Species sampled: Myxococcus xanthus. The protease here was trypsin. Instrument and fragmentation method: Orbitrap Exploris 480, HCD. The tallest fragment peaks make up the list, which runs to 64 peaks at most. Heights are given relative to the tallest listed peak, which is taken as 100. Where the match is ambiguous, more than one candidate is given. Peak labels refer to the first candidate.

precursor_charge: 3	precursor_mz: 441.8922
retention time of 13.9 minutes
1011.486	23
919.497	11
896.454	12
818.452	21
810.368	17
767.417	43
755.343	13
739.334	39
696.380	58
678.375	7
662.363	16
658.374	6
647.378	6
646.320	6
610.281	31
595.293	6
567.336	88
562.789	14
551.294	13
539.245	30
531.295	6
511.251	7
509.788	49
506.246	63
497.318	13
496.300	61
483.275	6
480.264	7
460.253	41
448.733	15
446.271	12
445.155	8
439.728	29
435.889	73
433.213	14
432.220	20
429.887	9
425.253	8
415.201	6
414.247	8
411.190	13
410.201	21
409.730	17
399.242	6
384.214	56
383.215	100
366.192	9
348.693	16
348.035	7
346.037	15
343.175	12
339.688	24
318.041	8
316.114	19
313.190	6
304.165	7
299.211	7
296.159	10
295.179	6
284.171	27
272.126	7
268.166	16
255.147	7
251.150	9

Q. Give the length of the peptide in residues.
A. Residue count: 12.

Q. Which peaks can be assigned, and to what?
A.
y(3) +HAR 383.215
y(4) +L 496.300
y(5) +A 567.336
y(5) 2+ 284.171
y(6) +E 696.380
y(6) 2+ 348.693
y(7) +A 767.417
y(7) 2+ 384.214
y(8) +E 896.454
y(8) 2+ 448.733
y(9) +D 1011.486
y(9) 2+ 506.246
y(10) 2+ +I 562.789
b(3) +QAI 313.190
y(3)-NH3 366.192
y(6)-H2O 678.375
y(6)-H2O 2+ 339.688
y(8)-H2O 2+ 439.728
b(3)-H2O 295.179
b(3)-NH3 296.159
b(4)-H2O 410.201
b(4)-NH3 411.190
b(5)-H2O 539.245
b(6)-H2O 610.281
b(8)-H2O 810.368
p-H2O 3+ 435.889
internal-LH 251.150
internal-AEA 272.126
internal-DEA 316.114
internal-DEAE 445.155

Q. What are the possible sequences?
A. QAIDEAEALHAR - high, 99%

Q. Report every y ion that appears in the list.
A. y3, y4, y5, y6, y7, y8, y9 and y10.

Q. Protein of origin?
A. Non-ribosomal peptide synthetase (BHS09_17915, A0AAE6G0N9), residues 54 to 65; it is shared, with other genes numbering 1.

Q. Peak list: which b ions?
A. b3.

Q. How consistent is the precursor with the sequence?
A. Calculation gives m/z 441.8932, hence an error of -2.3 ppm.